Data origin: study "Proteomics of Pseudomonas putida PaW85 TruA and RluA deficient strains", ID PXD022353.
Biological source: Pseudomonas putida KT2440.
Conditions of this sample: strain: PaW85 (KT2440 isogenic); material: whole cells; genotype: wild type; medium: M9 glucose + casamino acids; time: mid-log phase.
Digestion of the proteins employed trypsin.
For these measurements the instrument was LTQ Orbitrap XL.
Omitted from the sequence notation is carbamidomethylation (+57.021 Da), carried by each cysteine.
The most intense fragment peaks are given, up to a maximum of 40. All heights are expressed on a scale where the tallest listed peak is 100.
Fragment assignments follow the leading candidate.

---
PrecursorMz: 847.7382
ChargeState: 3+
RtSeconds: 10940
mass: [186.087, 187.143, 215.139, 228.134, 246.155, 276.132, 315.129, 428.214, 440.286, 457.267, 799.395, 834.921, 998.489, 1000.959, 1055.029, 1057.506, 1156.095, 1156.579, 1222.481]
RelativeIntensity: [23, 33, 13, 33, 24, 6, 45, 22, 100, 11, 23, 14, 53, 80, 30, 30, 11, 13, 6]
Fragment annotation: 186.087 is b2 | 228.134 is internal VQ | 246.155 is y2 | 315.129 is b3 | 428.214 is b4 | 799.395 is y14 2+ | 834.921 is y15 2+ | 1000.959 is y18 2+ | 1057.506 is y19 2+
Candidate peptides:
1. ANELIGCDAPIEHYAVQGLEDAR: high
Formula: C108H169N31O38S; Calculated mass: 2540.1966 Da; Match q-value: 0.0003; Protein's organism: Pseudomonas putida; Precursor neutral mass: 2540.193 Da